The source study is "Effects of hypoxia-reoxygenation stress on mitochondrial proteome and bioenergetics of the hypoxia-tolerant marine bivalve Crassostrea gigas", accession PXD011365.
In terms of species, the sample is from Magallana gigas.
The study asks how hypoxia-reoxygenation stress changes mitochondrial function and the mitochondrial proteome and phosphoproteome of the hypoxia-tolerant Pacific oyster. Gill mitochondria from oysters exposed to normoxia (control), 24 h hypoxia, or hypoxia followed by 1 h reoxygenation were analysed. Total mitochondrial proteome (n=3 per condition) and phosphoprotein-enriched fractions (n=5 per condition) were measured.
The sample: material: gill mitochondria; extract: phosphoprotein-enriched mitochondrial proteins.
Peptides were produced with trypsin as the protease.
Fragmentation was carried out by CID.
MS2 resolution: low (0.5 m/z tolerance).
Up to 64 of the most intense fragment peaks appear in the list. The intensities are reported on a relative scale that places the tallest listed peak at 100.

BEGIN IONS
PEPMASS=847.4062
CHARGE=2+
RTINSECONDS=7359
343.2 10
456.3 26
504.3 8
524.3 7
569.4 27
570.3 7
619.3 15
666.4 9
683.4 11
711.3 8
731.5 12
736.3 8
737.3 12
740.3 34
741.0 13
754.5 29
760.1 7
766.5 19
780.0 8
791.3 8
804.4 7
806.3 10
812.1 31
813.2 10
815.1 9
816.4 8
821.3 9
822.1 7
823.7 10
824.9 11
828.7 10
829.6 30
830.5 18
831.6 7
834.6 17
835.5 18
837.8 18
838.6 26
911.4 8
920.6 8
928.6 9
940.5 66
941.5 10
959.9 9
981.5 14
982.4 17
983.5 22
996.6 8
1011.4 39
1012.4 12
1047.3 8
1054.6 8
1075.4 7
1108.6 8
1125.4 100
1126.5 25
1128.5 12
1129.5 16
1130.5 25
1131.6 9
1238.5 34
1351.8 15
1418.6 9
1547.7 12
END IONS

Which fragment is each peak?
343.2 -> b3+; 456.3 -> b4+; 504.3 -> y4+; 569.4 -> b5+; 570.3 -> b5+ 13C; 619.3 -> y5+; 666.4 -> b6-NH3+; 683.4 -> b6+; 736.3 -> b7-H2O+; 737.3 -> b7-NH3+; 740.3 -> y12++; 754.5 -> b7+; 766.5 -> y6+; 838.6 -> precursor-H2O++; 911.4 -> b8-NH3+; 928.6 -> b8+; 940.5 -> y7+; 941.5 -> y7+ 13C; 1011.4 -> y8+; 1012.4 -> y8+ 13C; 1075.4 -> b9+; 1108.6 -> y9-NH3+; 1125.4 -> y9+; 1126.5 -> y9+ 13C; 1238.5 -> y10+; 1351.8 -> y11+; 1418.6 -> b12+; 1547.7 -> b13+

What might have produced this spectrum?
{"DVQLLNAC[Propionamide]FDDIEK": "strong"}

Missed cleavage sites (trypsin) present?
Missed cleavages: none.

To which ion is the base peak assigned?
Assignment for m/z 1125.4: y9+, i.e. the last 9 residues (NACFDDIEK), charge 1+.